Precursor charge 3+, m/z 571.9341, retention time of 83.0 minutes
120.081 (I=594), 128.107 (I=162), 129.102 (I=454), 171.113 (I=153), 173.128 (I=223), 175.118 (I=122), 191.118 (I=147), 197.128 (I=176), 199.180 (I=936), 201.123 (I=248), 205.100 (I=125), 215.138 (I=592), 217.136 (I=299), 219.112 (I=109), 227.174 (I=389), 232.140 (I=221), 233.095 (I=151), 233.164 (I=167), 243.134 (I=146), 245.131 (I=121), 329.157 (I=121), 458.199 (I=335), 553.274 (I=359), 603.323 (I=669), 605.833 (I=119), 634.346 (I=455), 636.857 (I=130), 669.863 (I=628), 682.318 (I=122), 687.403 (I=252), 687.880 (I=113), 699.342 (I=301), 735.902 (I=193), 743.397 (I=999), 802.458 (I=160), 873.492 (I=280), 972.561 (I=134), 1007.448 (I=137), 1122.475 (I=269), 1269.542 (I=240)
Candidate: VTMLFDEEEEESKK
Certainty: high
Mods: none; Elemental formula: C73H116N16O29S; Monoisotopic mass: 1712.7815 Da; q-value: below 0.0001; Protein's organism: Saccharomyces cerevisiae; Stretches of unproven order: V1-T2, M3-L4, E7-K14
Peak assignments: 1007.45 y8 | 1122.48 y9 | 1269.54 y10 | 201.12 b2 | 129.10 y1-18 | 173.13 a2 | 120.08 Imm-F
Likely interfering peptide: ELPTAQTVAAKPSPFR [z=3] - 175.12 y1 | 243.13 b2 | 603.32 y5 | 802.46 y7 | 873.49 y8 | 972.56 y9

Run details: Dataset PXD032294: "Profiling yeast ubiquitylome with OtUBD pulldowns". The sample analysed here came from Saccharomyces cerevisiae. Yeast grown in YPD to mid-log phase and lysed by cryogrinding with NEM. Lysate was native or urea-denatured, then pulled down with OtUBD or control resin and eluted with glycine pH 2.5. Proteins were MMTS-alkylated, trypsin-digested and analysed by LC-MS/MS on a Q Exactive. Sample details: material: whole cell lysate, affinity pulldown eluate; medium: YPD; time: mid-exponential phase. Protein cleavage by trypsin. Spectrometer: Q Exactive.